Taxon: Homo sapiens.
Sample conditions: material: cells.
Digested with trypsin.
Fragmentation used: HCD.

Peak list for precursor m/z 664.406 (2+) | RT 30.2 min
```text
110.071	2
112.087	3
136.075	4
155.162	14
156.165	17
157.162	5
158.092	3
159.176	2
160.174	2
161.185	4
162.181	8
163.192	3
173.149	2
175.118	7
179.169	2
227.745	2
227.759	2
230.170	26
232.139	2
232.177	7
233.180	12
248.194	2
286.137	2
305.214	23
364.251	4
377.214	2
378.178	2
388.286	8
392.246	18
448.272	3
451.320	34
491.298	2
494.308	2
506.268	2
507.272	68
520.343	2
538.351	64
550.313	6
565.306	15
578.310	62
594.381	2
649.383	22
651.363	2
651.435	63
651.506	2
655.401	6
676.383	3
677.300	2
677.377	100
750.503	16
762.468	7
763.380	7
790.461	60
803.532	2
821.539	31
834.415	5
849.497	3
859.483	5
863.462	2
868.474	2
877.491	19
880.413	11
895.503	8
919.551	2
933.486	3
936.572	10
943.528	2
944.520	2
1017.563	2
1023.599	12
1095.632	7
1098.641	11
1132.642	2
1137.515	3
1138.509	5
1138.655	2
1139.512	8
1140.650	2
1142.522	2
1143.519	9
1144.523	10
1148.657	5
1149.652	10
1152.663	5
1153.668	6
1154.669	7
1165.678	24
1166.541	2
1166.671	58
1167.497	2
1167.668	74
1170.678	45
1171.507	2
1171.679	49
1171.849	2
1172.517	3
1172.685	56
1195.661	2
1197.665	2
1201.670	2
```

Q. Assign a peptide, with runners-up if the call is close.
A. (tmtpro)-SDAVLSK(tmtpro)
Probability: 0.99

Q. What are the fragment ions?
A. 451.320 y1 | 538.351 y2 | 651.435 y3 | 750.503 y4 | 821.539 y5 | 936.572 y6 | 392.246 b1 | 507.272 b2 | 578.310 b3 | 677.377 b4 | 790.461 b5 | 877.491 b6 | 520.343 y2-H2O | 803.532 y5-H2O | 859.483 b6-H2O | 364.251 a1 | 550.313 a3 | 649.383 a4 | 762.468 a5 | 849.497 a6 | 655.401 p-H2O 2+ | 286.137 int DAV | 305.214 cleaved tag

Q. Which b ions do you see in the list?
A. b1, b2, b3, b4, b5 and b6.

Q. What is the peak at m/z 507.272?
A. The peak at m/z 507.272 is assigned to b2, which represents the first 2 residues (SD), charge 1+.

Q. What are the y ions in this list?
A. y1, y2, y3, y4, y5 and y6.